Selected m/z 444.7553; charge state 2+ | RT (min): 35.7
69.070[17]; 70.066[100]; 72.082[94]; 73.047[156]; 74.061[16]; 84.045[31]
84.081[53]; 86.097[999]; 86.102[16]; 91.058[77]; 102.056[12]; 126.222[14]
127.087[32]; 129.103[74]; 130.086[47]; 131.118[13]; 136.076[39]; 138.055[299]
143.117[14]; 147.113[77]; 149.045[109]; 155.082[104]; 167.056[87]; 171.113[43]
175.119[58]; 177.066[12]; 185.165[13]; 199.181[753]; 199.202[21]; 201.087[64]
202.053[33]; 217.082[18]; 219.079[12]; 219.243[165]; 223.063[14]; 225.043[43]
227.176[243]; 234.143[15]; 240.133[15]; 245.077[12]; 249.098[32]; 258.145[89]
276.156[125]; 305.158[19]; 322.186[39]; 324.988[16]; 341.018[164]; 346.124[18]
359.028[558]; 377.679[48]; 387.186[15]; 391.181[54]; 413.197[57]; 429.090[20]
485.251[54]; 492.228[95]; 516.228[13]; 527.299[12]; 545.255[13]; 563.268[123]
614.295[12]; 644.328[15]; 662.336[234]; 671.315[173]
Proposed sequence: LIVATDEK (prob. 0.99)
Modifications: none
Formula: C39H69N9O14
Bonds covered: 6 of 7
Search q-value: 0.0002
Protein match: L-2-hydroxyglutarate dehydrogenase, mitochondrial (L2HGDH, Q9VJ28)
Residues: 131-138
Taxon: Drosophila melanogaster
Measured neutral mass: 887.496 Da
Stretches of unproven order: none
Peak identities: 86.097 [imm L/I] | 199.181 [a2] | 227.176 [b2] | 662.336 [y6] | 276.156 [y2] | 563.268 [y5] | 492.228 [y4] | 72.082 [imm V] | 258.145 [y2-H2O] | 147.113 [y1] | 129.103 [y1-H2O] | 391.181 [y3] | 84.081 [imm K-NH3] | 130.086 [y1-NH3] | 171.113 [internal VA] | 84.045 [imm E-H2O] | 346.124 [internal TDE] | 217.082 [internal TD] | 74.061 [imm T] | 387.186 [internal VATD] | 644.328 [y6-H2O] | 143.117 [internal VA-CO] | 545.255 [y5-H2O] | 102.056 [imm E] | 245.077 [internal DE]

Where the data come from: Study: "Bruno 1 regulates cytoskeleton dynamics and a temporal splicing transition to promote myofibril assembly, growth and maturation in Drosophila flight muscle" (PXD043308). This sample is of Drosophila melanogaster origin. Sample details: material: flight muscle. Peptides were generated by digestion with trypsin. The spectra come from Q Exactive HF, and fragmentation was by HCD.